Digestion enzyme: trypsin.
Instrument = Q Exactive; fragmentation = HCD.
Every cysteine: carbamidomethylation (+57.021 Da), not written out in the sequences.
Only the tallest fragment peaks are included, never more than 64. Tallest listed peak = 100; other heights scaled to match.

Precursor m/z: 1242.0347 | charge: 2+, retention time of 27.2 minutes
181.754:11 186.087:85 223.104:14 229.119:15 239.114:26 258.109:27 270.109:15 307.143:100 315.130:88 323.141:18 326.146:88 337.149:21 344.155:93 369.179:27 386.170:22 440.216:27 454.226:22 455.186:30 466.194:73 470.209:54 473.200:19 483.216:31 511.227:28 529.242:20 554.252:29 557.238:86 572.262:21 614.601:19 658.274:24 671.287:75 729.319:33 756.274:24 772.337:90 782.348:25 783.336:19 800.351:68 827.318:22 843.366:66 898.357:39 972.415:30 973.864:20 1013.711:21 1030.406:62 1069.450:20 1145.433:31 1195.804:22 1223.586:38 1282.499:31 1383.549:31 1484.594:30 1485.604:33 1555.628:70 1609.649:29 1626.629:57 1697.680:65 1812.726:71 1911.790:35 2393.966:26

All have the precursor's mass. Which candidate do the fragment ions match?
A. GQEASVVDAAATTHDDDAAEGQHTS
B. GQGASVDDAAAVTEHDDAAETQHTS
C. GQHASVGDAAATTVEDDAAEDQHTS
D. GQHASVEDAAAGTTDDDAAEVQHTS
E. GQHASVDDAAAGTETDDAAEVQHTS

Option A. Looking at matched b and y ions, we get 19 for A, 2 for B, 3 for C, 3 for D and 3 for E.

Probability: 99%
Fragment annotation:
344.155: y3+
315.130: b3+
326.146: y3-H2O+
186.087: b2+
1812.726: y18+
1555.628: y15+
800.351: y8+
1697.680: y17+
1030.406: y10+
898.357: y9-NH3+
1911.790: y19+
1485.604: y14+ M+1
729.319: y7+
1145.433: y11+
1383.549: y13+
1282.499: y12+
455.186: b5-H2O+
1484.594: y14+
554.252: b6-H2O+
1609.649: y16-NH3+
511.227: y5-H2O+
258.109: int. QE
239.114: int. TH
782.348: y8-H2O+
658.274: y6+
386.170: b4+
572.262: b6+
529.242: y5+
783.336: y8-NH3+
473.200: b5+